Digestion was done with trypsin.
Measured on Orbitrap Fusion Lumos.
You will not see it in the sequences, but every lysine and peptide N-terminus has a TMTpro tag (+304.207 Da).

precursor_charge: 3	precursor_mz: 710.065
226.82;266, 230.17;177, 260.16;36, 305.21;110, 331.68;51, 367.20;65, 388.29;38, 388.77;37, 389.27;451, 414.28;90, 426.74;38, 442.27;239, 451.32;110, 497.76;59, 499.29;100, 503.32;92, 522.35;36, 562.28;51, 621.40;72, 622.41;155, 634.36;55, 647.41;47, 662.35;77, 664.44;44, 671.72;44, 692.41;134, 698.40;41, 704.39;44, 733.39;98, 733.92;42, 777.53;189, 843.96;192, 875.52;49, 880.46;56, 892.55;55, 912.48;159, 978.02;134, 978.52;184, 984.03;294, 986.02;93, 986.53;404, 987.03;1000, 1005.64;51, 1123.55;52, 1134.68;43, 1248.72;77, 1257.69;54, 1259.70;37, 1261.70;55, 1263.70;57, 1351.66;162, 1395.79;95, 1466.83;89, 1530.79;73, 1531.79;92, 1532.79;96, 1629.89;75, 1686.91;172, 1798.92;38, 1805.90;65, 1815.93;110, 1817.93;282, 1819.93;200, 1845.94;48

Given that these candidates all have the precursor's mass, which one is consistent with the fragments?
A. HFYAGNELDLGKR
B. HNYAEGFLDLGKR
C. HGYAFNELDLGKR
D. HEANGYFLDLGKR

C; HGYAFNELDLGKR.

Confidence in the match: 99%
Explained peaks: 664.44 (y3), 777.53 (y4), 389.27 (y4^2+), 892.55 (y5), 1005.64 (y6), 503.32 (y6^2+), 1134.68 (y7), 1248.72 (y8), 1395.79 (y9), 698.40 (y9^2+), 1466.83 (y10), 733.92 (y10^2+), 1629.89 (y11), 1686.91 (y12), 843.96 (y12^2+), 442.27 (b1), 499.29 (b2), 662.35 (b3), 331.68 (b3^2+), 733.39 (b4), 367.20 (b4^2+), 880.46 (b5), 497.76 (b6^2+), 1123.55 (b7), 562.28 (b7^2+), 1351.66 (b9), 647.41 (y3-17), 875.52 (y5-17), 414.28 (a1), 634.36 (a3), 704.39 (precursor-17^3+), 305.21 (whole tag)